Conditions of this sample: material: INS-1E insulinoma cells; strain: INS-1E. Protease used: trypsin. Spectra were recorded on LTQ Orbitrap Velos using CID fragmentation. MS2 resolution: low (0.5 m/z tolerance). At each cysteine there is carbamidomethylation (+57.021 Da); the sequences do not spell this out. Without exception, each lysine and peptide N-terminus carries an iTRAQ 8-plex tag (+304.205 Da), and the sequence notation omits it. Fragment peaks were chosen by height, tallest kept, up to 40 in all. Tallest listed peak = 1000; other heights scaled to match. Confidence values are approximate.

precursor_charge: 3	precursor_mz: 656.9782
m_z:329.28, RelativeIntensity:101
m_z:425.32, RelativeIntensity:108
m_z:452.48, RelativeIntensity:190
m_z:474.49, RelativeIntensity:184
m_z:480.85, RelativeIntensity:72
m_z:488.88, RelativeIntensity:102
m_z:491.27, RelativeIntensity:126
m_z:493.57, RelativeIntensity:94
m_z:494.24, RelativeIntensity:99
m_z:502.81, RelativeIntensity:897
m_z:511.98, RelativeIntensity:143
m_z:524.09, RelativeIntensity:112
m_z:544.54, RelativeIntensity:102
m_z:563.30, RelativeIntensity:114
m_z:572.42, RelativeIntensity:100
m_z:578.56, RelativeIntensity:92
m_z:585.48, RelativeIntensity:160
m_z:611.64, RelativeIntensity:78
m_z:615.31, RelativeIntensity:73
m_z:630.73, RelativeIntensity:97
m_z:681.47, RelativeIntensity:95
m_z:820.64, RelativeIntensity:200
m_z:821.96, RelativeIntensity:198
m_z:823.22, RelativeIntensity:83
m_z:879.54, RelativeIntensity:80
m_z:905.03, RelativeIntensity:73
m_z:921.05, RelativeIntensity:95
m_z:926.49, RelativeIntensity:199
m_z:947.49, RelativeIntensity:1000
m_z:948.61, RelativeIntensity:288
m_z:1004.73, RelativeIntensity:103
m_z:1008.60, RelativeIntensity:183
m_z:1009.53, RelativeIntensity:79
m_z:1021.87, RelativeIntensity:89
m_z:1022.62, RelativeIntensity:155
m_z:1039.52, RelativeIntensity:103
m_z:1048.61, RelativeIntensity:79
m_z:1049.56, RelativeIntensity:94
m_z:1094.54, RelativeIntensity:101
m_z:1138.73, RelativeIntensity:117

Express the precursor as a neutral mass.
First m/z − 1.00728, then × 3: 1967.913 Da.

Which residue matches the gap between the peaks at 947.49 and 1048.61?
That is a gap of 101.12, so it matches threonine (T) (residue mass 101.05).

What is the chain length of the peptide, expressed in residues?
The peptide is 15 residues long.

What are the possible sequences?
GESGGQTTPYDFYSR (confidence 0.99)

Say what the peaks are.
425.32 y3 | 452.48 b7-H2O++ | 474.49 y7++ | 491.27 b2 | 502.81 b8-H2O++ | 511.98 b8++ | 572.42 y4 | 820.64 b6 | 947.49 y7 | 948.61 y7 M+1 | 1022.62 b8 | 1048.61 y8

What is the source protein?
Phenazine biosynthesis-like domain-containing protein (Pbld, Q68G31, Rattus norvegicus), residues 202 to 216; it is shared, with other genes numbering 1.